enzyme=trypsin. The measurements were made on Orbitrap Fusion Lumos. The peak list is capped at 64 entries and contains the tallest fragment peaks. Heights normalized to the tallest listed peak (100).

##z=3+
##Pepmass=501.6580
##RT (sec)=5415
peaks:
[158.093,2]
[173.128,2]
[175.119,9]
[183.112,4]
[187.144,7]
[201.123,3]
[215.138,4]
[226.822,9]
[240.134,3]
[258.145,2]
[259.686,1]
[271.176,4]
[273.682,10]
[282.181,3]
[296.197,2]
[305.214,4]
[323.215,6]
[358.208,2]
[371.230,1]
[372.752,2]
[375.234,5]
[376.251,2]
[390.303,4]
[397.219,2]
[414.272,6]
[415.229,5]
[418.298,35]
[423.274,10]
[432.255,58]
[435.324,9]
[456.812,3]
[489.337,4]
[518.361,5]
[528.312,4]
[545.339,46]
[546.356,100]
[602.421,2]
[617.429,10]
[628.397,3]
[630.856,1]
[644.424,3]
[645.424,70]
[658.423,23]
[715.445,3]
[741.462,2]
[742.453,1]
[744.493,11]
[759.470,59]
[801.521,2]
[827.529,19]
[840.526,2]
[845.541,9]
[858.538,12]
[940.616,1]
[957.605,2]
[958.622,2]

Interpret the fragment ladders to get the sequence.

Converting the precursor at m/z 501.6580 (3+) to neutral mass gives 1501.952 Da.

y ladder, starting at 19.018 for water plus a proton, read from the C-terminus:
y1 175.119: +156.101 = R
y3 375.234: +200.115 = a gap that may be L/I + S, or T + V (this step gives no order)
y4 432.255: +57.021 = G
y5 545.339: +113.084 = L/I
y6 658.423: +113.084 = L/I
y7 759.470: +101.047 = T
y8 858.538: +99.068 = V
y9 957.605: +99.067 = V
How far from the last y ion to MH+? 545.35 = a gap that may be L/I + Q, after taking off the terminal +304.21 (this step gives no order)

Start at 1.007 (a proton) and follow the b series from the N-terminus:
b1 418.298: +417.291 = L/I with the terminal +304.21
b2 546.356: +128.058 = Q
b3 645.424: +99.068 = V
b4 744.493: +99.069 = V
b5 845.541: +101.048 = T
b6 958.622: +113.081 = L/I

Result: (tmtpro)-LQVVTLLG[200.115 Da]R, incomplete where a mass is shown. L is written for L/I.

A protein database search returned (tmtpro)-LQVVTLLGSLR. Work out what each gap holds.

The gap of 200.115 is SL, calculated 200.116.
Total: 1501.952 Da calculated, 1501.952 Da from the precursor.

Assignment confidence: high, 99%
What each peak is:
- 546.356: b2
- 645.424: b3
- 759.470: y7
- 432.255: y4
- 545.339: y5
- 418.298: b1
- 658.423: y6
- 827.529: b5-H2O
- 858.538: y8
- 744.493: b4
- 617.429: a3
- 845.541: b5
- 175.119: y1
- 187.144: TL-CO internal
- 375.234: y3
- 518.361: a2
- 415.229: y4-NH3
- 305.214: tag ion
- 183.112: VT-H2O internal
- 528.312: y5-NH3
- 271.176: y2-NH3
- 215.138: TL internal
- 390.303: a1
- 201.123: VT internal
- 240.134: LGS-H2O internal
- 628.397: b3-NH3
- 173.128: VT-CO internal
- 741.462: y7-H2O
- 358.208: y3-NH3
- 958.622: b6
- 258.145: LGS internal
- 158.093: y1-NH3
- 957.605: y9
- 840.526: y8-H2O
- 371.230: y7-H2O^2+
- 940.616: b6-H2O